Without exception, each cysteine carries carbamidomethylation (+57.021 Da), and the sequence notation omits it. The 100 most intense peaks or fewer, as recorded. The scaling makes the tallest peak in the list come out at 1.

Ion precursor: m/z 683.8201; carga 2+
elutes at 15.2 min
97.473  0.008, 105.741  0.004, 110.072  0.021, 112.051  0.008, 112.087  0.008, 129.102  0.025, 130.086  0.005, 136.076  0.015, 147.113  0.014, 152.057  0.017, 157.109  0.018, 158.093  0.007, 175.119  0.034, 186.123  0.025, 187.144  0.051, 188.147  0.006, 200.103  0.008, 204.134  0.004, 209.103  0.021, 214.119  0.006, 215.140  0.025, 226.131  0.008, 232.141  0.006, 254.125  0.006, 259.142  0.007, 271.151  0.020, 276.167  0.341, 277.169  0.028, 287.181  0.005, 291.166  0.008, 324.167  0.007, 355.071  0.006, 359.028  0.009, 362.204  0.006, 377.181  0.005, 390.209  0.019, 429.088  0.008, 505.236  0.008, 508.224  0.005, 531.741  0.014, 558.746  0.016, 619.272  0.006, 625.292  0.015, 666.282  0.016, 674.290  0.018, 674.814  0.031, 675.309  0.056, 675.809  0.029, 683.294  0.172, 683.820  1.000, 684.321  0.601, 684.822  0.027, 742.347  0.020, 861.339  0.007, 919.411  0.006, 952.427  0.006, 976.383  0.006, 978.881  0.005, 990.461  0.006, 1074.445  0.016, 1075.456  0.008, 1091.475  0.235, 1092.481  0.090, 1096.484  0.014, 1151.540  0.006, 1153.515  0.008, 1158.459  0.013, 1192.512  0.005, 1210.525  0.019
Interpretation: RNPSSAEAYN[+0.9840]TR
Estimated confidence: more likely than not
Observed mass: 1365.626 Da
Peak labels: R-NH3 immonium (112.09) | Y immonium (136.08) | y1-H2O (157.11) | y1-NH3 (158.09) | y1 (175.12) | b2-NH3 (254.13) | y2-NH3 (259.14) | b2 (271.15) | y2 (276.17) | y2 13C (277.17) | y5 (625.29) | precursor-H2O^2 (674.81) | precursor-NH3^2 (675.31) | precursor-NH3^2 13C (675.81) | precursor^2 (683.82) | precursor^2 13C (684.32) | precursor^2 13C2 (684.82) | b7 (742.35) | b10-NH3 (1074.45) | b10-NH3 13C (1075.46) | b10 (1091.48) | b10 13C (1092.48) | y10 (1096.48) | b11 (1192.51) | y11 (1210.53)

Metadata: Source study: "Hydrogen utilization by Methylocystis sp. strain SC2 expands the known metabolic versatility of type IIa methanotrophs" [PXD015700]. The origin of the sample is Methylocystis hydrogenophila. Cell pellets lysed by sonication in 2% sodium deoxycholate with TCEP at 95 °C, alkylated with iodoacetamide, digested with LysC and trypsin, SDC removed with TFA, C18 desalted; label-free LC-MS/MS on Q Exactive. Conditions of this sample: strain: SC2; material: cells. Peptides were produced with trypsin as the protease. Recorded on Q Exactive.